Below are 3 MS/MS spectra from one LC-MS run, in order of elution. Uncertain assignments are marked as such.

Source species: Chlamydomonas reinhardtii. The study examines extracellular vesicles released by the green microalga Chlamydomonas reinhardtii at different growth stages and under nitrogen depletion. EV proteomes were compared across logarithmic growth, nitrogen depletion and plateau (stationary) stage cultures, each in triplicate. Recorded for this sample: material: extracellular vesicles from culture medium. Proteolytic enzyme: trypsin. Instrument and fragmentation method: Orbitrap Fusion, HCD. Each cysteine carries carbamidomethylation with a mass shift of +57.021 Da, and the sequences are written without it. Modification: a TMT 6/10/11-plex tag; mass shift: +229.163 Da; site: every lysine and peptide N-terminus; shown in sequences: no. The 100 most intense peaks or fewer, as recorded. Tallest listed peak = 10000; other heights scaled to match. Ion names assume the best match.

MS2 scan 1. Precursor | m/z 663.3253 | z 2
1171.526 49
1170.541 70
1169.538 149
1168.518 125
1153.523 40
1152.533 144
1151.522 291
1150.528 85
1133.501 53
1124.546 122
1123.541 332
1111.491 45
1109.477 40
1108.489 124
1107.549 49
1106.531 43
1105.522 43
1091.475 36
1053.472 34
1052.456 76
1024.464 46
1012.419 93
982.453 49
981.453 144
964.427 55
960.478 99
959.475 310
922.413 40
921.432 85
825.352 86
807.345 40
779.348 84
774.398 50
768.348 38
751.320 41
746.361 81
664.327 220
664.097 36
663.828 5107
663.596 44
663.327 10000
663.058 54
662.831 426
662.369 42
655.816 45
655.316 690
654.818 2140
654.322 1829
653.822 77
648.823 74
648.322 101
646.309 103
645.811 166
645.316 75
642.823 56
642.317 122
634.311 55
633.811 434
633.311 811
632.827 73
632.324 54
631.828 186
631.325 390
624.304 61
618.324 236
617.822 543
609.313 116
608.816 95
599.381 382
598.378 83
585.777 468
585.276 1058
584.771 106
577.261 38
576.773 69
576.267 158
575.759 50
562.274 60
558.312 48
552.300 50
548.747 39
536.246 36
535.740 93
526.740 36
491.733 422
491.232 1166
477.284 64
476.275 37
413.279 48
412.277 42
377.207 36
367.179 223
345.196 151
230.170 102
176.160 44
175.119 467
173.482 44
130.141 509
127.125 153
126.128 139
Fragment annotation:
m/z 663.327: precursor++
m/z 663.828: precursor++ isotope
m/z 654.818: precursor-NH3++
m/z 654.322: precursor-H2O++
m/z 655.316: precursor-NH3++ isotope
m/z 130.141: reporter ion
m/z 175.119: y1
m/z 1123.541: a10
m/z 959.475: y10
m/z 1151.522: b10
m/z 367.179: b1
m/z 664.327: precursor++ 2nd isotope
m/z 127.125: reporter ion
m/z 1152.533: b10 isotope
m/z 126.128: reporter ion
m/z 1124.546: a10 isotope
m/z 230.170: tag ion
m/z 960.478: y10 isotope
m/z 746.361: y7
m/z 1052.456: b9
m/z 562.274: b4-H2O
m/z 1133.501: b10-H2O
m/z 1024.464: a9
m/z 655.816: precursor-NH3++ 2nd isotope
Potential peptides:
1) DGGVPCGSAVR with a sodium ion in place of a proton (+21.982 Da); the site is not settled 30%
2) something unlisted 70%

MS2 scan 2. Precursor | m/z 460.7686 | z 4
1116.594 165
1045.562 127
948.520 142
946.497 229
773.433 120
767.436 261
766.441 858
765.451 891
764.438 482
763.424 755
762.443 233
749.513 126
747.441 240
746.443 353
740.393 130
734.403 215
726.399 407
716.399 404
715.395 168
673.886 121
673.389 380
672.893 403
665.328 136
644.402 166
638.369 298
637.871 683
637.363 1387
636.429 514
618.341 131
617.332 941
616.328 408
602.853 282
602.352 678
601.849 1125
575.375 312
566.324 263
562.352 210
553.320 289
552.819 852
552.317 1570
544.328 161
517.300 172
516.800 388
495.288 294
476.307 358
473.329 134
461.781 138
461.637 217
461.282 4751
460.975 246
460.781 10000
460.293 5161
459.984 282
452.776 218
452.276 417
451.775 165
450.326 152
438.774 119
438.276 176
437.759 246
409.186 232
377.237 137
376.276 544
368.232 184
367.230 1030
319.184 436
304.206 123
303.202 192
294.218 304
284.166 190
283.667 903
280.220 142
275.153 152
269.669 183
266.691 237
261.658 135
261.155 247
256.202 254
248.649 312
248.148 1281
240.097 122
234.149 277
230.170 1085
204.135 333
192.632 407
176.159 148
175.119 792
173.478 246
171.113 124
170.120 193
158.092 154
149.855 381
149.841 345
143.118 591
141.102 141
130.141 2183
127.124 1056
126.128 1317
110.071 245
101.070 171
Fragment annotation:
m/z 130.141: reporter ion
m/z 552.317: y7++
m/z 637.363: b4
m/z 126.128: reporter ion
m/z 248.148: b2++
m/z 601.849: y8++
m/z 230.170: tag ion
m/z 127.124: reporter ion
m/z 367.230: b1
m/z 283.667: b3++
m/z 552.819: y7++ isotope
m/z 175.119: y1
m/z 602.352: y8++ isotope
m/z 319.184: b4++
m/z 452.276: y5++
m/z 672.893: y10++
m/z 516.800: y6++
m/z 673.389: y10++ isotope
m/z 248.649: b2++ isotope
m/z 638.369: b4 isotope
m/z 495.288: b2
m/z 553.320: y7++ 2nd isotope
m/z 602.853: y8++ 2nd isotope
m/z 566.324: b3
m/z 110.071: H immonium
m/z 266.691: y2++
m/z 452.776: y5++ isotope
m/z 284.166: b3++ isotope
m/z 368.232: b1 isotope
m/z 517.300: y6++ isotope
m/z 101.070: Q immonium
m/z 158.092: y1-NH3
m/z 275.153: b3-NH3++
m/z 673.886: y10++ 2nd isotope
m/z 773.433: y4-NH3
Potential peptides:
1) HQAAVAELEEKR at M+1 99%
Calculated monoisotopic mass: 1838.0416 Da | Backbone bonds with an ion: 9 of 11 | Organism: Chlamydomonas reinhardtii

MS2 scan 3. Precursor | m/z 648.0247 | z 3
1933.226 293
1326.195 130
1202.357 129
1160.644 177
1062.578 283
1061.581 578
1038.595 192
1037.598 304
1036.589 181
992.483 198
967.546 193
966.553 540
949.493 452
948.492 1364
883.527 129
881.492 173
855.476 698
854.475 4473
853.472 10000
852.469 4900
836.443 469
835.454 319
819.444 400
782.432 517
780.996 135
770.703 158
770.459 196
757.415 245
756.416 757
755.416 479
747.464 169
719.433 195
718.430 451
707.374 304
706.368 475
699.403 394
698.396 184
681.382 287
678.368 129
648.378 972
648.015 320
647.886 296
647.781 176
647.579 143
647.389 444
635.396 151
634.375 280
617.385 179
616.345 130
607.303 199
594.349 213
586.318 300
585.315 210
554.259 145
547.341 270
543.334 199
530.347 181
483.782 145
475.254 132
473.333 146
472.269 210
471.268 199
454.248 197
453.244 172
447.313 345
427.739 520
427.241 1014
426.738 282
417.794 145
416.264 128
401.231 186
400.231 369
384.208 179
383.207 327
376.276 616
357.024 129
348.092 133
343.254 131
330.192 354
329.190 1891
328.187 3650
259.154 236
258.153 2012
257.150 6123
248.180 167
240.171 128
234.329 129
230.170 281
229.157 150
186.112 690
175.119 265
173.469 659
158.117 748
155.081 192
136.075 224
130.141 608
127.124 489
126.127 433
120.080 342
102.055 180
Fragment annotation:
m/z 948.492: b6
m/z 376.276: y1
m/z 130.141: reporter ion
m/z 1061.581: b7
m/z 782.432: y5
m/z 127.124: reporter ion
m/z 706.368: b4
m/z 949.493: b6 isotope
m/z 718.430: y5-CH4SO
m/z 126.127: reporter ion
m/z 819.444: b5
m/z 447.313: y2
m/z 383.207: y5-NH3++
m/z 707.374: b4 isotope
m/z 681.382: y4
m/z 1062.578: b7 isotope
m/z 230.170: tag ion
m/z 594.349: y3
m/z 543.334: b3
m/z 719.433: y5-CH4SO isotope
m/z 530.347: y3-CH4SO
m/z 102.055: E immonium
m/z 617.385: y4-CH4SO
m/z 1160.644: b8
m/z 881.492: y6
m/z 343.254: b1
m/z 678.368: a4
Potential peptides:
1) LAEM(+31.99)IELVTSM(+15.99)AK 40%
2) something unlisted 60%